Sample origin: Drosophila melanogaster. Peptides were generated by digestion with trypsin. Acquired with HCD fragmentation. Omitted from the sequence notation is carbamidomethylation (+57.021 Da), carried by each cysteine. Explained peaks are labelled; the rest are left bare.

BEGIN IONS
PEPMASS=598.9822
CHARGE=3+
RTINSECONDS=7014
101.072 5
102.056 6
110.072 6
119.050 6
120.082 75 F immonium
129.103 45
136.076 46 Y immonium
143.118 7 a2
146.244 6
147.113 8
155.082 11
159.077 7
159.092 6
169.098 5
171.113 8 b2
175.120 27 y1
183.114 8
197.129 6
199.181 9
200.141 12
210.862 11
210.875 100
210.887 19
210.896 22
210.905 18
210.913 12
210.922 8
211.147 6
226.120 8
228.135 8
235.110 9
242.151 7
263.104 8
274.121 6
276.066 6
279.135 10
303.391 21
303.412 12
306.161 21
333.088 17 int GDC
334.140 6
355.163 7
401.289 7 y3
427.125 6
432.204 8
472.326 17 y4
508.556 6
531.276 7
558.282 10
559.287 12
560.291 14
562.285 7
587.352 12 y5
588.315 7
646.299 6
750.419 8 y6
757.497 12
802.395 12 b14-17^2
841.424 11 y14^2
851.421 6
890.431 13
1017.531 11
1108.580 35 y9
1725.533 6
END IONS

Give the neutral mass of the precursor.
Evaluating 3 × (m/z − 1.00728) gives 1793.925 Da.

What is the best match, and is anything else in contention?
1. LGDCIKPFNYDALIR (0.99)

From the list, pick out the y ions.
y1, y3, y4, y5, y6, y9 and y14.

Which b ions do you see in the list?
b2.

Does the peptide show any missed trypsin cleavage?
None.

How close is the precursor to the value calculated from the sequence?
Taking 598.9784 as the calculated m/z, the error equals +6.3 ppm.